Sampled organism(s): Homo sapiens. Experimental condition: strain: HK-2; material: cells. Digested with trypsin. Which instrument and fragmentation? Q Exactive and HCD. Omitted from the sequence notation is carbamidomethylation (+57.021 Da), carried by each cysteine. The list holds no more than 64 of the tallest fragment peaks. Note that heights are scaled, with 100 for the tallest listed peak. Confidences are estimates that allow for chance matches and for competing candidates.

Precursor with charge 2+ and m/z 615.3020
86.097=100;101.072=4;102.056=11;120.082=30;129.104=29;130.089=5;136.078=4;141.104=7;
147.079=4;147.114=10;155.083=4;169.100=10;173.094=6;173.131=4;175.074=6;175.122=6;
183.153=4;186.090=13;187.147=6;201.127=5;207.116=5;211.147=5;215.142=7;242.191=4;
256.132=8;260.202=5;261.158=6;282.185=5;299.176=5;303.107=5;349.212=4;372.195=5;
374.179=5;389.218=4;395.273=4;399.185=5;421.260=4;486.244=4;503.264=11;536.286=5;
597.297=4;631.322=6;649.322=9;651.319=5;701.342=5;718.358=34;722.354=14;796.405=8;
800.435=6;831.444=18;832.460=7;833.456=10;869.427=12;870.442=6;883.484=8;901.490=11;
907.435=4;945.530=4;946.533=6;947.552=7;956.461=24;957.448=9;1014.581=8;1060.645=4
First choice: SSVSFADDFVR
Conf.: 0.99
Other candidates: none in contention
Mods: none; Elemental formula: C54H80N14O19; Calculated monoisotopic mass: 1228.5724 Da; Intensity explained: 19%; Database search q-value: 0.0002; Species: Homo sapiens; Neutral mass: 1228.589 Da; Termini: one end was not made by the enzyme
Assigned peaks:
120.082: F immonium
956.461: y8+
722.354: y6+
869.427: y7+
256.132: b3-H2O+
175.122: y1+
175.074: b2+
651.319: y5+
536.286: y4+
147.079: a2+
421.260: y3+